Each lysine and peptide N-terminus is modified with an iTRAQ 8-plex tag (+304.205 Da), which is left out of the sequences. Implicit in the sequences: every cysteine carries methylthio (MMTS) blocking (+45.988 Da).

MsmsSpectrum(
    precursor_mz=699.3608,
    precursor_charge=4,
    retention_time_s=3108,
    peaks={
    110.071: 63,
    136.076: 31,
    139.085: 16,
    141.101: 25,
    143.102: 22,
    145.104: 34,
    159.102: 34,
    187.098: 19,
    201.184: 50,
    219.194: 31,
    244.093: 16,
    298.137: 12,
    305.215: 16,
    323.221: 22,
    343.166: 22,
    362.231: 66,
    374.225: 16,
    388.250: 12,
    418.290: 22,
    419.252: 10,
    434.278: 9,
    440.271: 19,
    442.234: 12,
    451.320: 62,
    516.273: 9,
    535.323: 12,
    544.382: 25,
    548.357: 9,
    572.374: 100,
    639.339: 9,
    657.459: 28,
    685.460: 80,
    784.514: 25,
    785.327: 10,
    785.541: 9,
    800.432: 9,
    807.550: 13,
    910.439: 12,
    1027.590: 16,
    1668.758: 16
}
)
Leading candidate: GPLLVQDVVFTDEM[Oxidation]AHFDRER - 90%
Molecular formula: C116[13C]7H192N33[15N]O38S
Backbone bonds with an ion: 7 of 20
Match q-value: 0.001
Residues whose order the peaks leave open: P2-L3, Q6-D7, F10-R21
Labelled peaks: 110.071 = H immonium; 362.231 = b(1); 544.382 = a(3); 572.374 = b(3); 685.460 = b(4); 784.514 = b(5); 785.327 = y(12)++; 1027.590 = b(7); 1668.758 = y(13)

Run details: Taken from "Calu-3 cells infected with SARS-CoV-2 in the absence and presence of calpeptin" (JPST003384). Sample from Homo sapiens. Experimental condition: strain: Calu-3; material: cells. Enzyme used for proteolysis: trypsin. Note that the instrument was TripleTOF 5600.